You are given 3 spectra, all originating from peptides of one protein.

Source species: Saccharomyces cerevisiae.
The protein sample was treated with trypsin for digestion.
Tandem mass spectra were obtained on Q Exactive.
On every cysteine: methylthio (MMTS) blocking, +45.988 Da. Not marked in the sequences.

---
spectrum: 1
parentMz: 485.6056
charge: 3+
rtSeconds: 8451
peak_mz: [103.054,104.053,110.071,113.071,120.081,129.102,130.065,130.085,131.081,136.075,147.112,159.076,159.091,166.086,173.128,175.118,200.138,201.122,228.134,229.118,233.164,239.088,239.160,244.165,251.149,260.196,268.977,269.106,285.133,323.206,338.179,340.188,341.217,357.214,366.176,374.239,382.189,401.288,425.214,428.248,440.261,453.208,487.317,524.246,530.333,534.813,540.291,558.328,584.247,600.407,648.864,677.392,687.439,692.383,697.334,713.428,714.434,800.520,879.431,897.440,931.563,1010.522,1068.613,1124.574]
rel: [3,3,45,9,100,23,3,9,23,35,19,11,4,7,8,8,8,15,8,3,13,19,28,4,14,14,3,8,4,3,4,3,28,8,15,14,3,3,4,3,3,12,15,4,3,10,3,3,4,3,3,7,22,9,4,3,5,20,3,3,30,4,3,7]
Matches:
1) ASDLHMLSLLNIK [almost certain]
Explained peaks: immonium H (110.071), y8 (931.563), LLN internal (341.217), y1-H2O (129.102), a2 (131.081), y6 (687.439), y7 (800.520), y1 (147.112), y4 (487.317), DLH internal (366.176), y2 (260.196), y3 (374.239), SDLH internal (453.208), b2 (159.076), y9^2+ (534.813), y12^2+ (692.383), y1-NH3 (130.085), y3-NH3 (357.214), y4^2+ (244.165), b5 (524.246), LHM internal (382.189), y11^2+ (648.864), y9 (1068.613), y5 (600.407), immonium M (104.053), SLLN internal (428.248)

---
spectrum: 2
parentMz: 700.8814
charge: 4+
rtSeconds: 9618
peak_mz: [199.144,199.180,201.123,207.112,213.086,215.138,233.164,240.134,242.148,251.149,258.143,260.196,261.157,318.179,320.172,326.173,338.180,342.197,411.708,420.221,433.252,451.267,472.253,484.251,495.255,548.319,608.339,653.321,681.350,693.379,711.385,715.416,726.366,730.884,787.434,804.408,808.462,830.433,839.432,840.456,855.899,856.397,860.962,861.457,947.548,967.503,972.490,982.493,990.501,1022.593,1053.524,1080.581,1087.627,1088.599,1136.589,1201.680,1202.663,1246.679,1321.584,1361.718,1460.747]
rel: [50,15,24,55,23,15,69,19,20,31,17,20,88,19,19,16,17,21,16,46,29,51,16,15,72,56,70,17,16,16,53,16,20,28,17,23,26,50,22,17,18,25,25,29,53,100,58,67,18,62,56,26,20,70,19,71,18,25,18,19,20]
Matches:
1) IHSLPYQAGLFIVDSHTLSLLSFNK [almost certain]
Explained peaks: b9 (967.503), y2 (261.157), y4 (495.255), y5 (608.339), y9 (1022.593), b5 (548.319), b6 (711.385), b4 (451.267), b7^2+ (420.221), b2 (251.149), b4-H2O (433.252), y15^2+ isotope (861.457), y13^2+ (730.884), y7 (808.462), b10 (1080.581), y15^2+ (860.962), y11 (1246.679), SL internal (201.123), b7 (839.432), y13 (1460.747), AGL internal (242.148), y12 (1361.718), b3-H2O (320.172), GLF internal (318.179), b3 (338.180), y14^2+ (787.434), y12^2+ (681.350), b6-H2O (693.379), b7-NH3^2+ (411.708), TL internal (215.138), b9^2+ (484.251)

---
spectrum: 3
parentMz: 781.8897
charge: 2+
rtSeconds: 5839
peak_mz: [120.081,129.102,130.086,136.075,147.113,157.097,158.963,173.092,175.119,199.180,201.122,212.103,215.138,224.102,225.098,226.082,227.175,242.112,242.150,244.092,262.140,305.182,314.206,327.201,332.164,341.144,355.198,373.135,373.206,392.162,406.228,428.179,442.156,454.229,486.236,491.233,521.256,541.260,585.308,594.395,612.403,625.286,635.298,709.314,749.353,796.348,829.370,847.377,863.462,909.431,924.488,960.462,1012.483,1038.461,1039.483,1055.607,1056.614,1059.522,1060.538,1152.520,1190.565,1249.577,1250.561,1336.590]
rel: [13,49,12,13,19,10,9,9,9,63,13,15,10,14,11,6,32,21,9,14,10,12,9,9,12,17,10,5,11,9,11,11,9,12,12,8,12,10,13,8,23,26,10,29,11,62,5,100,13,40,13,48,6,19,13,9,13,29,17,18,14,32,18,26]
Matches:
1) ATSLMVLPDNDTASK [almost certain]
Explained peaks: y8 (847.377), y1-H2O (129.102), y9 (960.462), y10 (1059.522), b3-H2O (242.112), y1 (147.113), y11 (1190.565), b6-H2O (585.308), b5-H2O (486.236), y1-NH3 (130.086), y3 (305.182), SLM internal (332.164), y5 (521.256), b4 (373.206), y4 (406.228), b4-H2O (355.198), y6 (635.298), b2 (173.092), PDND internal (442.156), y8-H2O (829.370)

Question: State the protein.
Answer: Serine/threonine-protein kinase PSK2 (PSK2, Q08217).

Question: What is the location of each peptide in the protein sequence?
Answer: ATSLMVLPDNDTASK (154-168), ASDLHMLSLLNIK (195-207), IHSLPYQAGLFIVDSHTLSLLSFNK (520-544).

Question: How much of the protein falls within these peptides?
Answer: Of 1101 residues, they cover 53 (5%).